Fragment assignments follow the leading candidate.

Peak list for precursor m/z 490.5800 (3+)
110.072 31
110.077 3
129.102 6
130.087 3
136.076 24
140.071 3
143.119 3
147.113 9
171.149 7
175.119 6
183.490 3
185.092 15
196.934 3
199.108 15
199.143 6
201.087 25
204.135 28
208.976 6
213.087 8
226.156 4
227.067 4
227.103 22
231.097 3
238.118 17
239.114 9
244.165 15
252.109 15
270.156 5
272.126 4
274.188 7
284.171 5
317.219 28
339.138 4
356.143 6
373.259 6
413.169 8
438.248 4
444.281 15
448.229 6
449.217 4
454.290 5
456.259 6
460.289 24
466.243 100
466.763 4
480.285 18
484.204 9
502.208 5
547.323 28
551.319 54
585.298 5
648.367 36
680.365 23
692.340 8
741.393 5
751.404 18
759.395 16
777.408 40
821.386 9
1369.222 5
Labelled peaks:
ion	m/z
y1 +R	175.119
y2 +V	274.188
y3 +V	373.259
y4 +S	460.289
y5 +S	547.323
y6 +T	648.367
y7 +E	777.408
b2 +HT	239.114
b4 +LN	466.243
b6 +PE	692.340
b7 +E	821.386
y7-18	759.395
b4-18	448.229
b4-17	449.217
a4	438.248
internal VV-28	171.149
internal PE-28	199.108
internal VV	199.143
internal ET-18	213.087
internal PE	227.103
internal ET	231.097
internal PEE	356.143
immonium H	110.072
What it could be:
* HTLNPEETSSVVR via the M+1 peak (confidence 90%)
Mods: none; Matched intensity: 49%; From protein: Nucleoporin NUP188 (NUP188, Q5SRE5); Location: 331-343; Species: Homo sapiens; Measured neutral mass: 1468.718 Da (M+1 peak); Order not fixed by the main ion series: H1-T2, L3-N4, P5-E6

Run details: The sample under study is from Homo sapiens. The enzyme used for digestion was trypsin. Fragmentation = HCD.